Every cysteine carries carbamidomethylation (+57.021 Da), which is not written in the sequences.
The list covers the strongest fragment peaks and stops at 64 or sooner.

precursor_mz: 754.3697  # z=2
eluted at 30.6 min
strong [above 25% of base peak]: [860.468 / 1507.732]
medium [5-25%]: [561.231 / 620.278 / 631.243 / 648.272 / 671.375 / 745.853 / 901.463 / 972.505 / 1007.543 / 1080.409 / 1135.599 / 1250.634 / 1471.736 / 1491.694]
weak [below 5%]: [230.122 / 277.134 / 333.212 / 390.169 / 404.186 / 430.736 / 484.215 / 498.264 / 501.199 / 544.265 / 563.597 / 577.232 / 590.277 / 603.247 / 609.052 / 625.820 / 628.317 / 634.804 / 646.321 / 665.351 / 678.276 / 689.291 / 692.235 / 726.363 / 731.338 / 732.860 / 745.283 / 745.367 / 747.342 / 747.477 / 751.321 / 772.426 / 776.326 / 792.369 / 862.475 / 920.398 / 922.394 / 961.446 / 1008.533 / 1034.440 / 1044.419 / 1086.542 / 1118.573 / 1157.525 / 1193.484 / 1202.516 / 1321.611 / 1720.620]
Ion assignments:
333.21 y3 +VSK
860.47 y8
430.74 y8²⁺
1007.54 y9 +F
1135.60 y10 +Q
1250.63 y11 +D
625.82 y11²⁺
648.27 b5
1118.57 y10-NH3
631.24 b5-NH3
1157.53 b10-H2O
620.28 a5
745.37 precursor-H2O²⁺
745.85 precursor-NH3²⁺
1507.73 precursor
Interpretation: WADQFPESTLVSK
P(correct): 0.90
Mods: none; Formula: C69H102N16O22; Explained intensity: 62%; Order not shown by the fragments: W1-A2, P6-L10, V11-K13

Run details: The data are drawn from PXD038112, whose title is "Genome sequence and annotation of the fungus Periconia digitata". Sampled organism(s): Periconia digitata. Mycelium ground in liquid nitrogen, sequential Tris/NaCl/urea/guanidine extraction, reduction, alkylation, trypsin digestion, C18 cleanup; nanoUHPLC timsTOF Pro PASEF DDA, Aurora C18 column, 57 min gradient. Recorded for this sample: strain: Y3 (CNCM I-4278); material: mycelium. The digestion used trypsin. Instrument of acquisition: timsTOF Pro.